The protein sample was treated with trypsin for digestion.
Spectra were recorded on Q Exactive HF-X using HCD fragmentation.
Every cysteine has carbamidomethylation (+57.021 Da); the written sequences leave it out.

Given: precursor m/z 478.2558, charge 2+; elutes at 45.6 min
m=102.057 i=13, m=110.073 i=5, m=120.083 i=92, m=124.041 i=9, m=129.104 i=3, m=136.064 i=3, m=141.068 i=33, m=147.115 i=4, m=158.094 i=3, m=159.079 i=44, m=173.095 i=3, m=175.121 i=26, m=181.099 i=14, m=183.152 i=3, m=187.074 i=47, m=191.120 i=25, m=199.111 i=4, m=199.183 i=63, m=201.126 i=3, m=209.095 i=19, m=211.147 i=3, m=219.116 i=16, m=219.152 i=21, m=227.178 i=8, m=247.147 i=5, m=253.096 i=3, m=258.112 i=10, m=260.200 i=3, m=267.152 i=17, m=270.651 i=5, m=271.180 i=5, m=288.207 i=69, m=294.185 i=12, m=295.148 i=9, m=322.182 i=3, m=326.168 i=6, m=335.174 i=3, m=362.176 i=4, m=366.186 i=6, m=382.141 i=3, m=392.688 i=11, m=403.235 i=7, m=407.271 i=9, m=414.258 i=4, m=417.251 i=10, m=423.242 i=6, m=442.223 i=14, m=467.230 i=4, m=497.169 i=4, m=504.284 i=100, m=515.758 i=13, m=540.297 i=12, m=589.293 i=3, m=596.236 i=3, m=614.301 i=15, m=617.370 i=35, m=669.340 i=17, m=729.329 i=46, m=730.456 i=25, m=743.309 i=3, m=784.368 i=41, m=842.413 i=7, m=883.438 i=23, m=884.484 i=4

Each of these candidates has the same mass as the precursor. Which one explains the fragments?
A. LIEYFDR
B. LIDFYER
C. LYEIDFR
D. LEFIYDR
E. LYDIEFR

LIDFYER, choice B.

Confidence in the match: 99%
Annotation:
| m/z | ion |
|---|---|
| 102.057 | imm(E) |
| 120.083 | imm(F) |
| 158.094 | y1-NH3 |
| 175.121 | y1 |
| 199.183 | a2 |
| 227.178 | b2 |
| 467.230 | y3 |
| 614.301 | y4 |
| 729.329 | y5 |
| 842.413 | y6 |
Probable co-eluting peptide: GEAFFVDEHDLR (3+, m/z 478.90): b2 187.074, b3 258.112, y2 288.207, y3 403.235, y4 540.297, y5 669.340, y6 784.368, y7 883.438